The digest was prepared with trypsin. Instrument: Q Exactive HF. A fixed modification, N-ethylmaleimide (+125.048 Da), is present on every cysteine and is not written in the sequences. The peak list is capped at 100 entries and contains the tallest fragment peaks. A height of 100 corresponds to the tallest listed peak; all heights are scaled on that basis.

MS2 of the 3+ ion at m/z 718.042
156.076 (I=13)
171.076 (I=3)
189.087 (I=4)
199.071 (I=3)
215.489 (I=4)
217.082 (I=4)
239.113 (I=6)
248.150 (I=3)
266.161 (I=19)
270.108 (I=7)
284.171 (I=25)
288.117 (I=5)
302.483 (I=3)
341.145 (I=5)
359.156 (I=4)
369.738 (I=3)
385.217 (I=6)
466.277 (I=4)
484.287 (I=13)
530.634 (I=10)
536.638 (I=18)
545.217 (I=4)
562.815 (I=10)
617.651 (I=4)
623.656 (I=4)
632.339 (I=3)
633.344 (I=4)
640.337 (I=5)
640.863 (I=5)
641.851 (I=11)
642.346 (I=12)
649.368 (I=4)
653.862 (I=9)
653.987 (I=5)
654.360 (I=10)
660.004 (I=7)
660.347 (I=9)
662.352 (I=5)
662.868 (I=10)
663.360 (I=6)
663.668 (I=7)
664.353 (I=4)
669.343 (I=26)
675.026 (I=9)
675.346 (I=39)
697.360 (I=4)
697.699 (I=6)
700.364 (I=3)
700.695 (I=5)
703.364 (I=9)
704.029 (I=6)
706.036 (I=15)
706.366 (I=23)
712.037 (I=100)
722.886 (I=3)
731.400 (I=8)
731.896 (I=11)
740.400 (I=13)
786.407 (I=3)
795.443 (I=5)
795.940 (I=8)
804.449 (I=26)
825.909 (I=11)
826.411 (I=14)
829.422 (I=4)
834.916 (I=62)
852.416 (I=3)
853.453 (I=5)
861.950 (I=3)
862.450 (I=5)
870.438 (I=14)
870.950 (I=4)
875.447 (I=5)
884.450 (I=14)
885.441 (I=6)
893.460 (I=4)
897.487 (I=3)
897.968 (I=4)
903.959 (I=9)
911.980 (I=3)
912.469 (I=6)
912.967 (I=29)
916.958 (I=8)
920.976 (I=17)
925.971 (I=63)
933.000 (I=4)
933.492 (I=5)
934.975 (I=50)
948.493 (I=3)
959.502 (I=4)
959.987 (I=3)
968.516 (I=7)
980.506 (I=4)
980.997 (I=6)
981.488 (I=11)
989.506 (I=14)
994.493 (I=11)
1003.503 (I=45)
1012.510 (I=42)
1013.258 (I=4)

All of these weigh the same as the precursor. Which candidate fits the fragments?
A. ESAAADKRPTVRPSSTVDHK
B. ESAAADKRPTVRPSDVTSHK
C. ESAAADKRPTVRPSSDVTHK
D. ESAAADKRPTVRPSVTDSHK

Choose C, ESAAADKRPTVRPSSDVTHK. Matches among the b and y ions: 17 for A, 17 for B, 21 for C and 17 for D.

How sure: 99%
Peak assignments: a2 189.09, b2-18 199.07, b2 217.08, internal TH 239.11, y2-18 266.16, b3-18 270.11, y2 284.17, b3 288.12, b4-18 341.15, b4 359.16, y3 385.22, y4-18 466.28, y4 484.29, b6 545.22, b12^2+ 641.85, y12^2+ 662.35, y19^3+ 675.03, precursor-18^3+ 712.04, y13-18^2+ 731.40, y13-17^2+ 731.90, y13^2+ 740.40, y14-18^2+ 795.44, y14-17^2+ 795.94, y14^2+ 804.45, b16-18^2+ 825.91, b16-17^2+ 826.41, b8 829.42, b16^2+ 834.92, y8-18 852.42, y15-17^2+ 853.45, y15^2+ 861.95, y15^2+ iso1 862.45, y8 870.44, b17-18^2+ 875.45, b17^2+ 884.45, y16^2+ 897.49, b18-18^2+ 925.97, y17^2+ 933.00, b18^2+ 934.98, y18-18^2+ 959.50, y18^2+ 968.52, b19-18^2+ 994.49, b19^2+ 1003.50